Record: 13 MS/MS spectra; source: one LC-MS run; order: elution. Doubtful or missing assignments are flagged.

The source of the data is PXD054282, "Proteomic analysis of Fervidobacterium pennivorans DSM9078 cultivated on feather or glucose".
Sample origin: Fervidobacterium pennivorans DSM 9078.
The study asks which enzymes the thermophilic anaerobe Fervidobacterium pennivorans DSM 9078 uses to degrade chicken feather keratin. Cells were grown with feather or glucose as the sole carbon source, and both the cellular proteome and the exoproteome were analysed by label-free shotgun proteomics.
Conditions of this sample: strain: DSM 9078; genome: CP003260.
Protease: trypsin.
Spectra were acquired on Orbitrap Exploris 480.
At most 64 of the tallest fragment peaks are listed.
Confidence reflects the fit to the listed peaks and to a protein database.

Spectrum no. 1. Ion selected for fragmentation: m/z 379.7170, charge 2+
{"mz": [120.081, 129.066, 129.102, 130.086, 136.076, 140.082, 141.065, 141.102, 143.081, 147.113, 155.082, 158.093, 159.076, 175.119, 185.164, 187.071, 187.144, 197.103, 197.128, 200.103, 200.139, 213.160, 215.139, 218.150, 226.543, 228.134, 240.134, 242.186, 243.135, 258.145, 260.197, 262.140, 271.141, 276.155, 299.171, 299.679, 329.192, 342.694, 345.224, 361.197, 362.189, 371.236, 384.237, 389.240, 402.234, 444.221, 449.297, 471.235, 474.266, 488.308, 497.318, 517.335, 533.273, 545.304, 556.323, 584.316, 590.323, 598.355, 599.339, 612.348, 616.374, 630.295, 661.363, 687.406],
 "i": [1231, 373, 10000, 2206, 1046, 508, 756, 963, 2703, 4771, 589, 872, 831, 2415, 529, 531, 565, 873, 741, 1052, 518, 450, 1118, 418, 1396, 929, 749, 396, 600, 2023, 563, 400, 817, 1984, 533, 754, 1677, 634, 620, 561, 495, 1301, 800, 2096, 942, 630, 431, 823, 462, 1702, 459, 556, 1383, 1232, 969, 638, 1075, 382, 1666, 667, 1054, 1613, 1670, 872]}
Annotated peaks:
ion	m/z
y1 +R	175.119
y3 +GI	345.224
y4 +E	474.266
y5 +A	545.304
b5	471.235
b6 +I	584.316
y1-NH3	158.093
y6-NH3++	342.694
b2-NH3	197.103
a6	556.323
ID: GRAEGIR (0.80)

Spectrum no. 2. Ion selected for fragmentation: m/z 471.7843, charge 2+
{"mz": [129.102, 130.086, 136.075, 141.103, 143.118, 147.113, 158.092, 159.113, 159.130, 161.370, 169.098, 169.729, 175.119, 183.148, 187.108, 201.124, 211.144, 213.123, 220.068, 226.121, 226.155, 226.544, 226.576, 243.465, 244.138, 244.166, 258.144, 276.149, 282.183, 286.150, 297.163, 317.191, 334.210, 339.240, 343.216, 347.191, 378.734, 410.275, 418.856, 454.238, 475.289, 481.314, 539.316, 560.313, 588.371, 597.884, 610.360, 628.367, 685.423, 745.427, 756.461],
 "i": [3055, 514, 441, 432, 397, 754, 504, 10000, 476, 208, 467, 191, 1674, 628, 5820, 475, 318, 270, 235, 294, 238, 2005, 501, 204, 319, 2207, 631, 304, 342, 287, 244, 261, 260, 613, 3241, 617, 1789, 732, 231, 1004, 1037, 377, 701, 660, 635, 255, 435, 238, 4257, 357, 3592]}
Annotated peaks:
ion	m/z
y1 +K	147.113
y3 +AE	347.191
y4 +K	475.289
y5 +I	588.371
y6 +P	685.423
y6++	343.216
y7 +A	756.461
y7++	378.734
b2 +SV	187.108
b3 +A	258.144
b7++	334.210
y1-H2O	129.102
y1-NH3	130.086
b2-H2O	169.098
a2	159.113
internal PI-CO	183.148
internal PI	211.144
internal API	282.183
internal PIK	339.240
internal APIK	410.275
internal PIKAE	539.316
ID: SVAPIKAEK (0.99)
Modified residues: none | Elemental formula: C42H75N11O13 | Calculated mass: 941.5546 Da

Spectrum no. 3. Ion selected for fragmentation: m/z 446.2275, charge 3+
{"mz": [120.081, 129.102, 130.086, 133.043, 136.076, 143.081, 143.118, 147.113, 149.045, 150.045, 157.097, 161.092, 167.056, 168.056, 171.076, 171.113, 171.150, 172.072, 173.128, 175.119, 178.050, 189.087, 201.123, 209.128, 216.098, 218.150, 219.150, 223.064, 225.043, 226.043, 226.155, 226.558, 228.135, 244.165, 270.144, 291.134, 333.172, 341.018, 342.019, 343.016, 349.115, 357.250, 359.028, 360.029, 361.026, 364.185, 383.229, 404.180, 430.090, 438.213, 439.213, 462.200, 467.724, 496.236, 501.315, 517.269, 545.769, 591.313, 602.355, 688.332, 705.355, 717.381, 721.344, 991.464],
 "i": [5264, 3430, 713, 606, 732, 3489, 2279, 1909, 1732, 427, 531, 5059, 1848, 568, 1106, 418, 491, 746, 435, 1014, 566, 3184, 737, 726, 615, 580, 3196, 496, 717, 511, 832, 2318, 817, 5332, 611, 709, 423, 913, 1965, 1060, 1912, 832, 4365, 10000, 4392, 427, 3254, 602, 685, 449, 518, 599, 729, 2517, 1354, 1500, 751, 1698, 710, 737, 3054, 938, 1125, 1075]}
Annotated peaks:
ion	m/z
y1 +R	175.119
y4 +PTK	501.315
y7++ +C[Carbamidomethyl]DT	439.213
y8++ +G	467.724
y9 +G	991.464
y9++	496.236
y10++ +V	545.769
y10+++	364.185
a2	219.150
immonium F	120.081
immonium C(cam)	133.043
ID: FVVGGC[Carbamidomethyl]DTPTKR (0.99)
Modified residues: carbamidomethylation on C6 | Elemental formula: C57H93N17O18S | Calculated mass: 1335.6605 Da

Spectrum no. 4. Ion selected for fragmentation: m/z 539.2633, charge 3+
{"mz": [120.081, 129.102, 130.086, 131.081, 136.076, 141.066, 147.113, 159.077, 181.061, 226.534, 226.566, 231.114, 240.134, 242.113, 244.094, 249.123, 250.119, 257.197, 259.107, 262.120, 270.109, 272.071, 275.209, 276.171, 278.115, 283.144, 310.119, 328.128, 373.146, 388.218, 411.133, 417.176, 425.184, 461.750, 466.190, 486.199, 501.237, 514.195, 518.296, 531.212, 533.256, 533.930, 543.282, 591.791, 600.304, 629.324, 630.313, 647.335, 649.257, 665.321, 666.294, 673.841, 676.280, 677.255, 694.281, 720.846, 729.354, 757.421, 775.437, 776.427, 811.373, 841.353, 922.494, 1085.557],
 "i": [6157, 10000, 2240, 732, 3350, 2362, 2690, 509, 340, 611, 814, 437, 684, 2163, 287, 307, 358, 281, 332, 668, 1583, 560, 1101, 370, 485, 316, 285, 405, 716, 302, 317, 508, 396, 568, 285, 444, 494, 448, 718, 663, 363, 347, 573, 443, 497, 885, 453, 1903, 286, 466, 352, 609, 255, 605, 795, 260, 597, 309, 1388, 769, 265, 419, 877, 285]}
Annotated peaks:
ion	m/z
y1 +K	147.113
y2 +K	275.209
y4 +NE	518.296
y5 +E	647.335
y6 +K	775.437
y6++	388.218
y7 +F	922.494
y7++	461.750
y8 +Y	1085.557
y8++	543.282
y9++ +N	600.304
y10++ +F	673.841
y11++ +E[Dehydrated]	729.354
b2 +GT	159.077
b3 +E[Dehydrated]	270.109
b4 +F	417.176
b5 +N	531.212
b6 +Y	694.281
b7 +F	841.353
y1-H2O	129.102
y1-NH3	130.086
y2-H2O	257.197
y5-H2O	629.324
y5-NH3	630.313
y6-H2O	757.421
y9-NH3++	591.791
y10-NH3++	665.321
y11-NH3++	720.846
b2-H2O	141.066
b5-NH3	514.195
b6-H2O	676.280
b6-NH3	677.255
a2	131.081
a3	242.113
precursor-H2O+++	533.256
internal E[Dehydrated]F-CO	231.114
internal EN	244.094
internal NY-CO	250.119
internal E[Dehydrated]F	259.107
internal FN	262.120
internal FK	276.171
internal NY	278.115
internal FNY	425.184
immonium F	120.081
immonium Y	136.076
ID: GTE[Dehydrated]FNYFKENEKK (0.85)
Modified residues: dehydration on E3 | Elemental formula: C74H106N18O23 | Calculated mass: 1614.7678 Da

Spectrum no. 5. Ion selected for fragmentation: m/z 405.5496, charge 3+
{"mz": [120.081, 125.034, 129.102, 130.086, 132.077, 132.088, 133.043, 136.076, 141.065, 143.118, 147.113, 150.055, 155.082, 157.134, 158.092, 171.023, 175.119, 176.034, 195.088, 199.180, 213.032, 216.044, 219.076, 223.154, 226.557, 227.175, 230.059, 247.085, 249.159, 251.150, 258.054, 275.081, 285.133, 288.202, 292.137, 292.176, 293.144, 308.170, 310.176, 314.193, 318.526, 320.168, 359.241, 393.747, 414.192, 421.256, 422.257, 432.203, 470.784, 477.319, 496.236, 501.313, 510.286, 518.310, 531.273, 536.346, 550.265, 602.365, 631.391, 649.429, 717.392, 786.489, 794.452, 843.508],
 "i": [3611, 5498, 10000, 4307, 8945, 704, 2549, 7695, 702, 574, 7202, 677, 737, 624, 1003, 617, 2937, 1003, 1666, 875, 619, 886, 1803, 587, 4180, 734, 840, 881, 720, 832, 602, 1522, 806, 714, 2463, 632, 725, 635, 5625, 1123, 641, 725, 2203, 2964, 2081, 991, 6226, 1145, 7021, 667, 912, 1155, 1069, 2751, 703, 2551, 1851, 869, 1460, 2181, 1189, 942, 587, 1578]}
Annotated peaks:
ion	m/z
y1 +K	147.113
y2 +Y	310.176
y4 +LI	536.346
y5 +I	649.429
y6 +H	786.489
y6++	393.747
y7 +G	843.508
y7++	422.257
y8++ +P	470.784
y8+++	314.193
b2 +NC[Carbamidomethyl]	275.081
y1-H2O	129.102
y1-NH3	130.086
b2-NH3	258.054
a2	247.085
internal GHI	308.170
internal GHIL	421.256
internal HILI	477.319
internal PGHIL	518.310
internal PGHILI	631.391
immonium C(cam)	133.043
immonium Y	136.076
ID: NC[Carbamidomethyl]PGHILIYK (0.99)
Modified residues: carbamidomethylation on C2 | Elemental formula: C55H87N15O14S | Calculated mass: 1213.6278 Da

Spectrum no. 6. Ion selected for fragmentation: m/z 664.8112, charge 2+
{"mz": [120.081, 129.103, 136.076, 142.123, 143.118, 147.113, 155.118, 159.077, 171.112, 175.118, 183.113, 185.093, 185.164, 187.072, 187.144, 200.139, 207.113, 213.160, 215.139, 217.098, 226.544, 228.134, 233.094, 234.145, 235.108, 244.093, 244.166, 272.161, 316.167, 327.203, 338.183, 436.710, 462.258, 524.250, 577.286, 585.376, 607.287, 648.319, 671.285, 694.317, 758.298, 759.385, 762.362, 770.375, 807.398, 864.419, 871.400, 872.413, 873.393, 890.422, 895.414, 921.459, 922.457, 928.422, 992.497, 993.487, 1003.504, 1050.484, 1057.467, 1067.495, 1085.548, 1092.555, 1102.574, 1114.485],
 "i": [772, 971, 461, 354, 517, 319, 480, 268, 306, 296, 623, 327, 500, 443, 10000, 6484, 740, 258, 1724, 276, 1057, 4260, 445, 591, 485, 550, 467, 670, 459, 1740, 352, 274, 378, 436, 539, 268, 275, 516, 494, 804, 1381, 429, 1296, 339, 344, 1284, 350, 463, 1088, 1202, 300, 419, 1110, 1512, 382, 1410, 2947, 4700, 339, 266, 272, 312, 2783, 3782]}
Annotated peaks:
ion	m/z
y2 +RY	338.183
y4 +GE	524.250
y5 +M[Oxidation]	671.285
y7 +LS	871.400
y8 +G	928.422
y9 +E	1057.467
y10 +G	1114.485
b2 +TI	215.139
b3 +G	272.161
y5-CH4SO	607.287
y6-CH4SO	694.317
y7-CH4SO	807.398
y8-CH4SO	864.419
y10-CH4SO	1050.484
a2	187.144
a3	244.166
internal GEG	244.093
immonium Y	136.076
ID: TIGEGLSM[Oxidation]GERY (0.99)
Modified residues: oxidation on M8 | Elemental formula: C55H89N15O21S | Calculated mass: 1327.6078 Da

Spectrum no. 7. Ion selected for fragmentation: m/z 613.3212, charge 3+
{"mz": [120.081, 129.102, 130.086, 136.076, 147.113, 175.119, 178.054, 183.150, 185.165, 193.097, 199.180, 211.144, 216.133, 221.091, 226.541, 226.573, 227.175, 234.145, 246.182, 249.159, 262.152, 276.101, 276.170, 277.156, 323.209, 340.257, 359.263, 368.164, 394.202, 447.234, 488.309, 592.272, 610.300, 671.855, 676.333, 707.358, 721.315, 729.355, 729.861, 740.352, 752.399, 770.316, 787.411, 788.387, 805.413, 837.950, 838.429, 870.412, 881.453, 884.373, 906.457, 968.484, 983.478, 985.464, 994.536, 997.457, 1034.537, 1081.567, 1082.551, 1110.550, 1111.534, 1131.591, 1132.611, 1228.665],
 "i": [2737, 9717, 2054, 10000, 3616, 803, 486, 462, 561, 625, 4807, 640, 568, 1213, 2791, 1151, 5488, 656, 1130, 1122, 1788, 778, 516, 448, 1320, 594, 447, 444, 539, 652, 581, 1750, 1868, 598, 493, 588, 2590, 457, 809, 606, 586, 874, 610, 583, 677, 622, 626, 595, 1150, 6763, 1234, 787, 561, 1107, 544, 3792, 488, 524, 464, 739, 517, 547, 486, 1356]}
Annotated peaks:
ion	m/z
y1 +K	147.113
y2 +V	246.182
y3 +L	359.263
y4 +E	488.309
y6 +W[Oxidation]D	805.413
y7 +T	906.457
y8 +K	1034.537
y9 +P	1131.591
y10 +P	1228.665
y11++ +N	671.855
y14++ +GFK	837.950
b2 +YG	221.091
b3 +F	368.164
b5 +KN	610.300
b6 +P	707.358
b12++	740.352
y1-H2O	129.102
y1-NH3	130.086
y6-H2O	787.411
y6-NH3	788.387
y6-H2O++	394.202
a2	193.097
internal PPK	323.209
internal GFKN	447.234
immonium F	120.081
immonium Y	136.076
ID: YGFKNPPKTW[Oxidation]DELVK (0.75)

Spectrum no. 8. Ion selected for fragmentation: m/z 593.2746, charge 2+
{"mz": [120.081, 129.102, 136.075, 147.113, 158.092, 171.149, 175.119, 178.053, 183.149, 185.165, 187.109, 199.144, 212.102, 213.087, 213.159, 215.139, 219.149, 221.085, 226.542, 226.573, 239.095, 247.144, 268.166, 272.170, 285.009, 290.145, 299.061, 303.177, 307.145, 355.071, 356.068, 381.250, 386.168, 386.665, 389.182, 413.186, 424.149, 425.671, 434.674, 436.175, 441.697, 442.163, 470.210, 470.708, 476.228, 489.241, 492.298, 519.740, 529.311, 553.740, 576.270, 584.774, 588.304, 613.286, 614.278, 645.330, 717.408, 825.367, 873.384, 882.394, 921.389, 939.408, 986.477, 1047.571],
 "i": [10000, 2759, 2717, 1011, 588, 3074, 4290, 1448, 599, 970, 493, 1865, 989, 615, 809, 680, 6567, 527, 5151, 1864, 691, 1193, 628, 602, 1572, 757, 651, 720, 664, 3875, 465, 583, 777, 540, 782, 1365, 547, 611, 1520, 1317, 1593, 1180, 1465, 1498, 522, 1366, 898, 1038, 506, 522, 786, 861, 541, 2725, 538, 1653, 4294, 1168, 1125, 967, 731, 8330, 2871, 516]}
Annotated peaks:
ion	m/z
y1 +R	175.119
y2 +D	290.145
y3 +W	476.228
y4 +H	613.286
y6 +PD	825.367
y6++	413.186
y7 +G	882.394
y7++	441.697
y8 +G	939.408
y8++	470.210
y9++ +V	519.740
b2 +FV	247.144
y1-NH3	158.092
y8-H2O	921.389
a2	219.149
internal GGP	212.102
internal PD	213.087
immonium F	120.081
y8++ 13C	470.708
ID: FVGGPDHWDR (0.99)
Modified residues: none | Elemental formula: C54H72N16O15 | Calculated mass: 1184.5363 Da

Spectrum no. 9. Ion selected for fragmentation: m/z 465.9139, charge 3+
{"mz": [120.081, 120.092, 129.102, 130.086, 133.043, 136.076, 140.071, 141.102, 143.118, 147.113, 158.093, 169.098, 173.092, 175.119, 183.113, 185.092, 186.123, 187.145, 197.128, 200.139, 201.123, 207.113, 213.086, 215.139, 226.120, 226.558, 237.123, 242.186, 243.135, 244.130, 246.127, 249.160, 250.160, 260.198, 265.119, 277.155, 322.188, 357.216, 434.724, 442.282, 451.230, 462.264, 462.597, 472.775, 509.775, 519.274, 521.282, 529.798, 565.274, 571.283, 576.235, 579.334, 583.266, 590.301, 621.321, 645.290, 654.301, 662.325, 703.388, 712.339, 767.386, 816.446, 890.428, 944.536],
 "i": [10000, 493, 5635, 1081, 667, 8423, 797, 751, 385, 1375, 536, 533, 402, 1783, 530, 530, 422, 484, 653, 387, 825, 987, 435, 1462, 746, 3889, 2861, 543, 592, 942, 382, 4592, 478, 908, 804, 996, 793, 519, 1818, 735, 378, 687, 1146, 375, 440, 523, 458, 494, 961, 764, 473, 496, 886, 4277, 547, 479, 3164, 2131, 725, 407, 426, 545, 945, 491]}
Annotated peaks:
ion	m/z
y1 +R	175.119
y2 +F	322.188
y3 +E	451.230
y3++	226.120
y4 +N	565.274
y5 +P	662.325
y7 +DI	890.428
y8++ +K	509.775
b2 +TY	265.119
b5 +IKD	621.321
y1-NH3	158.093
y5-NH3	645.290
a2	237.123
internal IKD	357.216
immonium F	120.081
immonium Y	136.076
ID: TYIKDIPNEFR (0.99)
Modified residues: none | Elemental formula: C64H98N16O19 | Calculated mass: 1394.7194 Da

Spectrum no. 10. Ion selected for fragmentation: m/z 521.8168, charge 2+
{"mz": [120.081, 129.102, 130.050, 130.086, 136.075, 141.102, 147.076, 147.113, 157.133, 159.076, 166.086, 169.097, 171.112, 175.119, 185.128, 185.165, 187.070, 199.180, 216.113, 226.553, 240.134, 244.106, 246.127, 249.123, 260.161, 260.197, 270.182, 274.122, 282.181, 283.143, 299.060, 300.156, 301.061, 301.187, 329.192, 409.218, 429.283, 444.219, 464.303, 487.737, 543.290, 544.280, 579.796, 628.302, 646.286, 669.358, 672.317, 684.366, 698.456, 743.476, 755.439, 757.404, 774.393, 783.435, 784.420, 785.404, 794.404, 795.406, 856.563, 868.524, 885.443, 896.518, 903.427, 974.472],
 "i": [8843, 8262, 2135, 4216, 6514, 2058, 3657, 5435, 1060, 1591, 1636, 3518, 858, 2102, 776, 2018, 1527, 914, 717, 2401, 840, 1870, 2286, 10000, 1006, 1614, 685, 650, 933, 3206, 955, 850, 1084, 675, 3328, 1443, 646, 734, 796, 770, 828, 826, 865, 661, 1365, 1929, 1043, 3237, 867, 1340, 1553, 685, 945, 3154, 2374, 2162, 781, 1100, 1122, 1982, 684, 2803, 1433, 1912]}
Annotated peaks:
ion	m/z
y1 +K	147.113
y2 +L	260.197
y6	743.476
y7 +L	856.563
y8++ +A	464.303
b2 +DA	187.070
b3 +L	300.156
b6 +IRD	684.366
b7 +V	783.435
b8 +L	896.518
y1-H2O	129.102
y1-NH3	130.086
a2	159.076
a7	755.439
a8	868.524
ID: DALIRDVLK (0.99)
Modified residues: none | Elemental formula: C46H83N13O14 | Calculated mass: 1041.6182 Da

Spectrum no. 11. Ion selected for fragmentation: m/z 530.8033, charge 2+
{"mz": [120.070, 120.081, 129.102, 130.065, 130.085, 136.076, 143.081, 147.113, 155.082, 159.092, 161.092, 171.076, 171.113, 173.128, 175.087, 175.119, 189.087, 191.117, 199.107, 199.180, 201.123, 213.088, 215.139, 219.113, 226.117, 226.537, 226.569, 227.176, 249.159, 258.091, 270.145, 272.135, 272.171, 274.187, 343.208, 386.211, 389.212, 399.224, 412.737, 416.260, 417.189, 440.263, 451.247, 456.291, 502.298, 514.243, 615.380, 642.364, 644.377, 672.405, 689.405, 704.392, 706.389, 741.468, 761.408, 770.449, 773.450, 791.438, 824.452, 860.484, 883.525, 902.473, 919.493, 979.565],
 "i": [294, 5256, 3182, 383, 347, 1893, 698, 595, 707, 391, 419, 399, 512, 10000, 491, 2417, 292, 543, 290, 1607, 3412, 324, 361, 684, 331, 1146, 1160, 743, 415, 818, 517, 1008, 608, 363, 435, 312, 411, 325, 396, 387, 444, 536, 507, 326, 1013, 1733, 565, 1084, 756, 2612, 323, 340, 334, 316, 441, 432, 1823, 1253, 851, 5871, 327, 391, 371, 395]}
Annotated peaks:
ion	m/z
y3 +RDV	389.212
y4 +I	502.298
y5 +L	615.380
y7 +TG	773.450
y8 +S	860.484
b2 +SL	201.123
b3-H2O	270.145
a2	173.128
ID: SLSTGLIRDV (0.99)
Modified residues: none | Elemental formula: C45H81N13O16 | Calculated mass: 1059.5924 Da

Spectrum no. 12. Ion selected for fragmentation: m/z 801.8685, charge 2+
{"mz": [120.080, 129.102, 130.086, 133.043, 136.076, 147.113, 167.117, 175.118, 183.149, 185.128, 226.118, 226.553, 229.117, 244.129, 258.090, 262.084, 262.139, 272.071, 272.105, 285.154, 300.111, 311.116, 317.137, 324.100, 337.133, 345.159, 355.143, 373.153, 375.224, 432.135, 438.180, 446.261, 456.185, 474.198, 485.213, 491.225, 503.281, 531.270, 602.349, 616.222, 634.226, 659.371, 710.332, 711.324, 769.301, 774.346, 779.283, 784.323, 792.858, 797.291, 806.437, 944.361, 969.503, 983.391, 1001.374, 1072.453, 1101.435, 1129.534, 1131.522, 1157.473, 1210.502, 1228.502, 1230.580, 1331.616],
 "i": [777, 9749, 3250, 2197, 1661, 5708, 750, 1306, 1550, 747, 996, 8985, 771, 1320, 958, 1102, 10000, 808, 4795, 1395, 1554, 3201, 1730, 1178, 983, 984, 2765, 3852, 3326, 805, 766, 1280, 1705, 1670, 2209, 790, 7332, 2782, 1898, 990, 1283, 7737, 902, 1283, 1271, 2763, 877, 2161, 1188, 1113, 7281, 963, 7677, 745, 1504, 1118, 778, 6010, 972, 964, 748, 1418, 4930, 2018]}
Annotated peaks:
ion	m/z
y1 +K	147.113
y2 +D	262.139
y3 +I	375.224
y4 +A	446.261
y5 +G	503.281
y6 +V	602.349
y7 +G	659.371
y8 +F	806.437
y9 +Y	969.503
y10 +C[Carbamidomethyl]	1129.534
y11 +T	1230.580
y12 +T	1331.616
b2 +C[Pyro-carbamidomethyl]K	272.105
b3 +T	373.153
b4 +T	474.198
b5 +C[Carbamidomethyl]	634.226
b6 +Y	797.291
b7 +F	944.361
b8 +G	1001.374
b10 +VG	1157.473
b11 +A	1228.502
y1-H2O	129.102
y1-NH3	130.086
y2-H2O	244.129
b3-H2O	355.143
b4-H2O	456.185
b5-H2O	616.222
b6-H2O	779.283
b11-H2O	1210.502
a3	345.159
a6	769.301
precursor-H2O++	792.858
internal AI	185.128
internal ID	229.117
internal TC[Carbamidomethyl]	262.084
internal GVGA	285.154
internal C[Carbamidomethyl]Y	324.100
internal KTTC[Carbamidomethyl]	491.225
immonium F	120.080
immonium C(cam)	133.043
immonium Y	136.076
ID: C[Pyro-carbamidomethyl]KTTC[Carbamidomethyl]YFGVGAIDK (0.75)

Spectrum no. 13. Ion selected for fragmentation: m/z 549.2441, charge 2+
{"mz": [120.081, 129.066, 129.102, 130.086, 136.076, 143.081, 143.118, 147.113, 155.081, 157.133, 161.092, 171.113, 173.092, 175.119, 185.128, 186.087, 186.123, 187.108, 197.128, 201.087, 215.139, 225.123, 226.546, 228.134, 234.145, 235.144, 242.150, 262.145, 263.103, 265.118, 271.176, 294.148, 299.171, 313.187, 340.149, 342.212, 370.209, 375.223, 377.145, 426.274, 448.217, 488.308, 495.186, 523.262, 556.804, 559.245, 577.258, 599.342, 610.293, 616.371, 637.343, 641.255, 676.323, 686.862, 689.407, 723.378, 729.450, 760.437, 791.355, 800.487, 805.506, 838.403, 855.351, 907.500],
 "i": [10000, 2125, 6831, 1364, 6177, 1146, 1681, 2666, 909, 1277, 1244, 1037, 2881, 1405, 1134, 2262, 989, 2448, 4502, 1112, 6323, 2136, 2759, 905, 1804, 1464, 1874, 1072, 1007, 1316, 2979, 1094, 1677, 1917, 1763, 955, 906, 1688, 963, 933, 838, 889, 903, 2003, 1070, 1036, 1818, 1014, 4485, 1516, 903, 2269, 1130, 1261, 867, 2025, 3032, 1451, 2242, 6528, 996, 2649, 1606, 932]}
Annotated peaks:
ion	m/z
y1 +K	147.113
y2 +M[Oxidation]	294.148
y4 +EW[Dioxidation]	641.255
y6 +DV	855.351
y1-H2O	129.102
y1-NH3	130.086
y3-CH4SO	448.217
y3-NH3	495.186
y4-CH4SO	577.258
y6-CH4SO	791.355
b2-H2O	225.123
b3-H2O	340.149
a2	215.139
ID: ELDVEW[Dioxidation]M[Oxidation]K (0.75)